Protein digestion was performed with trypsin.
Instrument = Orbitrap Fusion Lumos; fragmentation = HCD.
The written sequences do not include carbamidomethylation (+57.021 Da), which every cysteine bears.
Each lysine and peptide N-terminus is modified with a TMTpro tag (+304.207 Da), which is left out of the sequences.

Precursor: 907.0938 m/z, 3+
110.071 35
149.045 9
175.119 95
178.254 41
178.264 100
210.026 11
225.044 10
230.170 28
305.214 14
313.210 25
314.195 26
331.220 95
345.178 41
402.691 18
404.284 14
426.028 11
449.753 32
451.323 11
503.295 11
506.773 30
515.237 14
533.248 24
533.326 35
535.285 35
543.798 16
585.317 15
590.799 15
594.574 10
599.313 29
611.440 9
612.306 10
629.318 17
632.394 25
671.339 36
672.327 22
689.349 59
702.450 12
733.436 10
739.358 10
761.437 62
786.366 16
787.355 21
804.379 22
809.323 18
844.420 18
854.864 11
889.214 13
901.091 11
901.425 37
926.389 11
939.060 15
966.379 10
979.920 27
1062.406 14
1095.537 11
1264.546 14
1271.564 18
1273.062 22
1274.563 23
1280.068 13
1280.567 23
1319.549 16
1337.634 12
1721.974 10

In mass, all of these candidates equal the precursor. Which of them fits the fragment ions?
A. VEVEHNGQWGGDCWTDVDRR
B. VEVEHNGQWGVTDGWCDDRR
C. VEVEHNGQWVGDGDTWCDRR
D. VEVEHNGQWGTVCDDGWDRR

VEVEHNGQWGTVCDDGWDRR (D). Match counts for b and y ions: 12 for A, 12 for B, 12 for C and 15 for D.

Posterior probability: 99%
Peaks accounted for: 110.07 imm. H | 175.12 y(1) | 305.21 cleaved tag | 313.21 y(2)-H2O | 314.20 y(2)-NH3 | 331.22 y(2) | 345.18 y(5)²⁺ | 402.69 y(6)²⁺ | 404.28 b(1) | 449.75 b(5)²⁺ | 506.77 b(6)²⁺ | 515.24 GWDR internal | 533.33 b(2) | 535.29 b(7)²⁺ | 590.80 b(8)-NH3²⁺ | 599.31 b(8)²⁺ | 632.39 b(3) | 671.34 y(5)-H2O | 672.33 y(5)-NH3 | 689.35 y(5) | 761.44 b(4) | 786.37 y(6)-H2O | 787.36 y(6)-NH3 | 804.38 y(6) | 901.09 precursor-H2O³⁺ | 901.43 precursor-NH3³⁺ | 979.92 y(16)²⁺ | 1062.41 y(8)-NH3 | 1319.55 y(11)-NH3